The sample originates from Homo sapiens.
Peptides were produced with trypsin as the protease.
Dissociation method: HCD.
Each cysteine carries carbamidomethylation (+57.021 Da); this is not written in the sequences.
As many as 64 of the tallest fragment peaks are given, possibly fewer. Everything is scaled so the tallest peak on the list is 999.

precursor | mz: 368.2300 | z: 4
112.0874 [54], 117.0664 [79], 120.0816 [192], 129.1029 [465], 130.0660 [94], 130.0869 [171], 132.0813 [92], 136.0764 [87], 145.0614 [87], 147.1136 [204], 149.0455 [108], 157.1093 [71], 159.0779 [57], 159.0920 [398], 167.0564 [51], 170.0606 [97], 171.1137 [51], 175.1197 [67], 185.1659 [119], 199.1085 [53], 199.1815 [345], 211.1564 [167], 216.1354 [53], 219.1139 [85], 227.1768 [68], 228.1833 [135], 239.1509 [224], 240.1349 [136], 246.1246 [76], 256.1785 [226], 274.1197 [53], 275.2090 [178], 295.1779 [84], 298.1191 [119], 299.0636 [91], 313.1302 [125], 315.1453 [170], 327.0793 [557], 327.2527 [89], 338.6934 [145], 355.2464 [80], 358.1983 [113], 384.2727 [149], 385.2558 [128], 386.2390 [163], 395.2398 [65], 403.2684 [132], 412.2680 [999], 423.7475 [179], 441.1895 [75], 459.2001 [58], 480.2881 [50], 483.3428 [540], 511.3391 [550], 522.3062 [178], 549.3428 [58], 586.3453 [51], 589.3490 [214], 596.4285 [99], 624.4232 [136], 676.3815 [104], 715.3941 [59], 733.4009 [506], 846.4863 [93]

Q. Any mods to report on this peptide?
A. No, nothing to report.

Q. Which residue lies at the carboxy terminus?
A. K = lysine.

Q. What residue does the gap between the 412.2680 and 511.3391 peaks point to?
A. For a gap of 99.0711, the match is valine (V), with residue mass 99.0684.

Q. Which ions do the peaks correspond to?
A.
* 112.09 = imm. R-NH3
* 117.07 = GS-CO internal
* 129.10 = y1-H2O
* 130.09 = y1-NH3
* 145.06 = GS internal
* 147.11 = y1
* 159.09 = imm. W
* 171.11 = LG internal
* 199.18 = LL-CO internal
* 227.18 = LL internal
* 228.18 = a2
* 239.15 = b2-NH3
* 246.12 = SW-CO internal
* 256.18 = b2
* 274.12 = SW internal
* 275.21 = y2
* 295.18 = y4^2
* 315.15 = WQ internal
* 327.25 = a3
* 338.69 = y5^2
* 355.25 = b3
* 358.20 = y6-H2O^2
* 384.27 = a4
* 385.26 = y3-H2O
* 386.24 = y3-NH3
* 395.24 = b4-NH3
* 403.27 = y3
* 412.27 = b4
* 423.75 = y7^2
* 459.20 = GSWQ internal
* 480.29 = y8^2
* 483.34 = a5
* 511.34 = b5
* 589.35 = y4
* 596.43 = a6
* 624.42 = b6
* 676.38 = y5
* 715.39 = y6-H2O
* 733.40 = y6
* 846.49 = y7

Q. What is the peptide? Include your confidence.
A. RVVGVLLGSWQKK - very high